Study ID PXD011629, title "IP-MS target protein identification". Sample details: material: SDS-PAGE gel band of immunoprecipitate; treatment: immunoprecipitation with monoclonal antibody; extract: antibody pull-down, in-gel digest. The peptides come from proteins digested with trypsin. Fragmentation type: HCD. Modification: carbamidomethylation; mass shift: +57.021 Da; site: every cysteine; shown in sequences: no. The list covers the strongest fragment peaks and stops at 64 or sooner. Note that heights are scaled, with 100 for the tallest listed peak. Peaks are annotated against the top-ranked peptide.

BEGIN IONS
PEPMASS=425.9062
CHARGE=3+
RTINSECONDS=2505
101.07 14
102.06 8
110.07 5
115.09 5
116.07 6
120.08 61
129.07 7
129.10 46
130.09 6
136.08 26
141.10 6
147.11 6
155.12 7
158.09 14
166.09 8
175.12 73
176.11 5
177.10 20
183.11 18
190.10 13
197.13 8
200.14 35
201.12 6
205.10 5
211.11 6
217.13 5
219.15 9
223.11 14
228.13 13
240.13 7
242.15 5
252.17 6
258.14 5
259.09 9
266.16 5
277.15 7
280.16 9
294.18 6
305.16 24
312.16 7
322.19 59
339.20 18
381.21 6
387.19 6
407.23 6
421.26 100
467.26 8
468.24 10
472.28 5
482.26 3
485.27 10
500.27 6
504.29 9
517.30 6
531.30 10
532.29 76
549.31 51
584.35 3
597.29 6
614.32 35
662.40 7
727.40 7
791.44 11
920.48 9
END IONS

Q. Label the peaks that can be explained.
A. 175.12 is y1 +R, 322.19 is y2 +F, 421.26 is y3 +V, 549.31 is y4 +Q, 662.40 is y5 +L, 791.44 is y6 +E, 920.48 is y7 +E, 228.13 is b2 +NL, 485.27 is b4 +KE, 614.32 is b5 +E, 727.40 is b6 +L, 158.09 is y1-NH3, 305.16 is y2-NH3, 531.30 is y4-H2O, 532.29 is y4-NH3, 211.11 is b2-NH3, 339.20 is b3-NH3, 467.26 is b4-H2O, 468.24 is b4-NH3, 597.29 is b5-NH3, 200.14 is a2, 240.13 is internal KE-H2O, 242.15 is internal LQ, 258.14 is internal KE, 259.09 is internal EE, 387.19 is internal KEE, 500.27 is internal LKEE, 101.07 is Imm-Q, 102.06 is Imm-E, 120.08 is Imm-F

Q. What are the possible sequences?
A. NLKEELQVFR
Assignment confidence: 0.99

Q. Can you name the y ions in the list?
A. y1, y2, y3, y4, y5, y6 and y7.